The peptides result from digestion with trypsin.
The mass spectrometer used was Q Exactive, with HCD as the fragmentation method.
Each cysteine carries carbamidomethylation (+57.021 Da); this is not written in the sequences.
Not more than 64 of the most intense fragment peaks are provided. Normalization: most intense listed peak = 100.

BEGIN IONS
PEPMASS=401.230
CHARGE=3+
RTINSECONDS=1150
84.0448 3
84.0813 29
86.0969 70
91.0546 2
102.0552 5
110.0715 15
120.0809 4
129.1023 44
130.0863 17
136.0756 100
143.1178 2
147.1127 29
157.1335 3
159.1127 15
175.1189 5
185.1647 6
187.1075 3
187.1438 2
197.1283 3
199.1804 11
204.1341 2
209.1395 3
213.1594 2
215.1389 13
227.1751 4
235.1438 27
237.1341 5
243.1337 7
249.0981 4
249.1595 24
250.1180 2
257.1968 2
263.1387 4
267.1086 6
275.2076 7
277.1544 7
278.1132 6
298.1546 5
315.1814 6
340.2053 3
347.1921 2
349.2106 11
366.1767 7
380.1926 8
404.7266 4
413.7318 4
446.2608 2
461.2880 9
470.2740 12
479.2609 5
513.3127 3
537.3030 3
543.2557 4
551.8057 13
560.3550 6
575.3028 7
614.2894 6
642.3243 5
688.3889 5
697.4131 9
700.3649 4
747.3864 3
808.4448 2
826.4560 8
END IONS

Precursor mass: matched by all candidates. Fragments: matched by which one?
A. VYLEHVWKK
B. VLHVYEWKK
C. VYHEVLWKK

A.

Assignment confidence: firm, 99%
Fragment assignments: {"84.0448": "imm(E-H2O)", "84.0813": "imm(K-NH3)", "86.0969": "imm(L/I)", "102.0552": "imm(E)", "110.0715": "imm(H)", "129.1023": "y1-H2O", "130.0863": "y1-NH3", "136.0756": "imm(Y)", "147.1127": "y1", "209.1395": "int HV-CO", "215.1389": "int LE-CO", "235.1438": "a2", "237.1341": "int HV", "243.1337": "int LE", "249.0981": "int EH-H2O", "249.1595": "int YL-CO", "257.1968": "y2-H2O", "263.1387": "b2", "267.1086": "int EH", "275.2076": "y2", "277.1544": "int YL", "315.1814": "int WK", "349.2106": "y5++", "366.1767": "int EHV", "380.1926": "int LEH", "404.7266": "y6-H2O++", "413.7318": "y6++", "461.2880": "y3", "470.2740": "y7++", "479.2609": "int LEHV", "543.2557": "int YLEH", "551.8057": "y8++", "560.3550": "y4", "642.3243": "b5", "697.4131": "y5", "808.4448": "y6-H2O", "826.4560": "y6"}